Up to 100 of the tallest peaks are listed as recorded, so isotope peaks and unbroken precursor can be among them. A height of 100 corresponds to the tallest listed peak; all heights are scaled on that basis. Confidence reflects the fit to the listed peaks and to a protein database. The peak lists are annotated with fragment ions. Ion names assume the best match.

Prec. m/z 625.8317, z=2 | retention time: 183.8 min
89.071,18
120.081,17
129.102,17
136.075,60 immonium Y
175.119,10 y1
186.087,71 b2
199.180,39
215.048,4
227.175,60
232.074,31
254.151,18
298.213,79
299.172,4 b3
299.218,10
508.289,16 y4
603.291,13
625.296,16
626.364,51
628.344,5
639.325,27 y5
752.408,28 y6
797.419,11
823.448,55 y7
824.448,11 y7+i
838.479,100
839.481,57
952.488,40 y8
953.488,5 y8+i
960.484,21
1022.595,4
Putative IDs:
1. ANLEALMAVYR (confidence 0.99)
Modified residues: none; Chemical formula: C55H91N15O16S; Mass error: -0.0 ppm; Intensity explained: 36%; Bond coverage: 7 of 10; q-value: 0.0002

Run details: Source organism: Pseudomonas putida KT2440. Sample conditions: strain: PaW85 (KT2440 isogenic); material: whole cells; genotype: rluA deletion; medium: M9 glucose + casamino acids; time: mid-log phase. Proteolysis was carried out with trypsin. Measured on LTQ Orbitrap XL.